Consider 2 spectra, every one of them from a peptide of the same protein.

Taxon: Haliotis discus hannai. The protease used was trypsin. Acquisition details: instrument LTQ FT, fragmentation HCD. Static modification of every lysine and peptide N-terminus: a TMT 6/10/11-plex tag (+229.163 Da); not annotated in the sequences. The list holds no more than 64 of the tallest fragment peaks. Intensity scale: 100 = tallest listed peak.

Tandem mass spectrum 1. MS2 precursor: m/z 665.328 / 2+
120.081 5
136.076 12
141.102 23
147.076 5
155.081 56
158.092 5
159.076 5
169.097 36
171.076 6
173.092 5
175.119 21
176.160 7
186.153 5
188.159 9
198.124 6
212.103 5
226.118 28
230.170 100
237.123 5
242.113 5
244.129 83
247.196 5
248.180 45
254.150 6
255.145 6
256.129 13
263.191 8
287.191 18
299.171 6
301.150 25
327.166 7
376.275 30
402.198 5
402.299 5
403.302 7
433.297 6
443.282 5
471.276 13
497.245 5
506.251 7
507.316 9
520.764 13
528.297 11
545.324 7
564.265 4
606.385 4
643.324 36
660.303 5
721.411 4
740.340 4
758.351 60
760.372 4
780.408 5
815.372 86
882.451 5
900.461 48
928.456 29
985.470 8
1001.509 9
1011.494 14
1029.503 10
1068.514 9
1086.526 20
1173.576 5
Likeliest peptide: GPSGDDGLTGPAG
Conf.: 0.99
Annotation: PA-CO internal 141.10; y2 147.08; GP internal 155.08; TG internal 159.08; PA internal 169.10; y3-H2O 226.12; cleaved tag 230.17; PSG internal 242.11; y3 244.13; TGP internal 256.13; b1 287.19; y4 301.15; TGPA internal 327.17; y5 402.20; a3 443.28; b3 471.28; b4 528.30; b5 643.32; b6-H2O 740.34; b6 758.35; b7 815.37; a8 900.46; b8 928.46; a9 1001.51; b9-H2O 1011.49; b9 1029.50; b10-H2O 1068.51; b10 1086.53

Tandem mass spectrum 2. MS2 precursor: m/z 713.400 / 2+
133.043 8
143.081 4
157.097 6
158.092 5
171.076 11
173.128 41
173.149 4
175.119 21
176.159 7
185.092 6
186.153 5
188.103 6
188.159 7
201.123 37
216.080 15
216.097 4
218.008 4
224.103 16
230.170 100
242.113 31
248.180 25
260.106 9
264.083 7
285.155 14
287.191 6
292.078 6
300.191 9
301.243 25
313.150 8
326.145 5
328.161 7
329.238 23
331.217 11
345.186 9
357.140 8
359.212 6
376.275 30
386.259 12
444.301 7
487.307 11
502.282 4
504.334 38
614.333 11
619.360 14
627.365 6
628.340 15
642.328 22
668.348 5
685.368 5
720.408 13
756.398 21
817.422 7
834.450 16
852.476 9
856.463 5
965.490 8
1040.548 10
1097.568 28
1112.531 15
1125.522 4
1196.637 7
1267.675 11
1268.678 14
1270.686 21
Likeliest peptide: VGPSGPAGLTGQR
Conf.: 0.90
Annotation: y1-NH3 158.09; y1 175.12; cleaved tag 230.17; a1 301.24; b1 329.24; b2 386.26; b5 627.37; y7-NH3 685.37; b8 852.48; y9 856.46; y11 1040.55; y12 1097.57

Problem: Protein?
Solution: Type I collagen (A0A3G1ZIU1).

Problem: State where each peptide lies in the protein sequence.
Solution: VGPSGPAGLTGQR (1008-1020), GPSGDDGLTGPAG (1105-1117).

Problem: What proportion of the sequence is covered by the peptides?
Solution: The covered part amounts to 26 of 1378 residues (2%).